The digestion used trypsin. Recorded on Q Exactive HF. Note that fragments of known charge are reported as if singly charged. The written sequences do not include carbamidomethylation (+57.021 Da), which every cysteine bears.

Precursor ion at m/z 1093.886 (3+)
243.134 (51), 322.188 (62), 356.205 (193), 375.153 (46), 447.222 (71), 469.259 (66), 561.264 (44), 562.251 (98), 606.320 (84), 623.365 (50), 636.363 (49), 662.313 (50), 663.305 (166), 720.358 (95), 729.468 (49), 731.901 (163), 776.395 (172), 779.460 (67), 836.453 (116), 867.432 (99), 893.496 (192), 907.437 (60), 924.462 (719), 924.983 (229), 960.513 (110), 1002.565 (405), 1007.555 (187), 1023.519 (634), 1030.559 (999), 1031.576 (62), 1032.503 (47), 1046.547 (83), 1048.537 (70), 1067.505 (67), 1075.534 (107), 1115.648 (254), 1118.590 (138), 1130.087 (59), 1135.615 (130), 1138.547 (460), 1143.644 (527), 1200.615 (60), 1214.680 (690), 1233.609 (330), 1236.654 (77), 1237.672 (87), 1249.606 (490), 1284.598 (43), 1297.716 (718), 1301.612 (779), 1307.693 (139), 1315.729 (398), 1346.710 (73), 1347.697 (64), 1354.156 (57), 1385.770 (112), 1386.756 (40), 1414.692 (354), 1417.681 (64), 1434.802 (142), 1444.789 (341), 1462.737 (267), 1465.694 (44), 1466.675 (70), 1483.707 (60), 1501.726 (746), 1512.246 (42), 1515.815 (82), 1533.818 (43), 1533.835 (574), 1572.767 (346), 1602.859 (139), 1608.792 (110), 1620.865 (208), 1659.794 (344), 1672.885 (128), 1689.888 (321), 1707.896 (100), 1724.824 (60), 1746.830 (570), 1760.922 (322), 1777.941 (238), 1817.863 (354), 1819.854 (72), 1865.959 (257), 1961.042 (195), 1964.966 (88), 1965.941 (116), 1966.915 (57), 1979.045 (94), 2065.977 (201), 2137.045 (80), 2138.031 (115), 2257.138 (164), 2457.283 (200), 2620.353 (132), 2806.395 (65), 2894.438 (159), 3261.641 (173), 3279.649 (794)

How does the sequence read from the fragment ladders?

The precursor, m/z 1093.886 with charge state 3+, has neutral mass 3278.636 Da.

y series, reading in from the C-terminus, initial value water plus a proton (19.018):
y2 322.188: +303.170 = a gap that fits F + R (order open)
y3 469.259: +147.071 = F
y4 606.320: +137.061 = H
y5 720.358: +114.038 = N
y6 867.432: +147.074 = F
y7 924.462: +57.030 = G
y8 1023.519: +99.057 = V
y9 1138.547: +115.028 = D
y10 1301.612: +163.065 = Y
y11 1414.692: +113.080 = L/I
y12 1501.726: +87.034 = S
y13 1572.767: +71.041 = A
y14 1659.794: +87.027 = S
y15 1746.830: +87.036 = S
y16 1817.863: +71.033 = A
y18 2065.977: +248.114 = a gap that fits F + T (order open)
MH+ minus the last y ion: 1213.67 = residues left unassigned

b ladder from the N-terminus, baseline proton = 1.007:
b 356.205: +355.198 = residues left unassigned
b 623.365: +267.160 = residues left unassigned
b 779.460: +156.095 = a gap that fits R, or G + V (order open)
b 893.496: +114.036 = tentatively N, or G + G
b 1030.559: +137.063 = H
b 1143.644: +113.085 = L/I
b 1214.680: +71.036 = A
b 1315.729: +101.049 = T
b 1533.835: +218.106 = a gap that fits A + F (order open)
b 1620.865: +87.030 = S
b 1707.896: +87.031 = S
b 1865.959: +158.063 = a gap that fits A + S, or G + T (order open)
b 1979.045: +113.086 = L/I
b 2257.138: +278.093 = a gap that fits D + Y, or F + M, or M + M(+15.99) (order open)

Across the two ladders, b 1315.729 to the complement of y 1817.863: 147.06 = F

These steps get as far as (355.198 Da)(267.160 Da)(156.095 Da)(114.036 Da)HLATFASSASLYDVGFNHF(303.170 Da), leaving the gaps open. L = Leu or Ile.

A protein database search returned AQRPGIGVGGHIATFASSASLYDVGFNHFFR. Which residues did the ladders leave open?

355.198: AQR, 355.197 by calculation
267.160: PGI, 267.158 by calculation
156.095: GV, 156.090 by calculation
114.036: GG, 114.043 by calculation
303.170: FR, 303.170 by calculation
Whole peptide: calculated 3278.637 Da, measured 3278.636.

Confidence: secure, 99%
Fragment ions: 322.188 y2, 356.205 b3, 469.259 y3, 561.264 y9-NH3^2+, 606.320 y4, 623.365 b6, 720.358 y5, 731.901 b15^2+, 779.460 b8, 867.432 y6, 893.496 b10, 907.437 y7-NH3, 924.462 y7, 924.983 b20-NH3^2+, 1002.565 a11, 1023.519 y8, 1030.559 b11, 1115.648 a12, 1138.547 y9, 1143.644 b12, 1214.680 b13, 1284.598 y10-NH3, 1297.716 b14-H2O, 1301.612 y10, 1315.729 b14, 1414.692 y11, 1444.789 b15-H2O, 1462.737 y28^2+, 1483.707 y12-H2O, 1501.726 y12, 1515.815 b16-H2O, 1533.835 b16, 1572.767 y13, 1602.859 b17-H2O, 1620.865 b17, 1659.794 y14, 1689.888 b18-H2O, 1707.896 b18, 1746.830 y15, 1760.922 b19-H2O, 1817.863 y16, 1865.959 b20, 1961.042 b21-H2O, 1979.045 b21, 2065.977 y18, 2137.045 y19, 2138.031 y19 iso1, 2257.138 b23, 3279.649 parent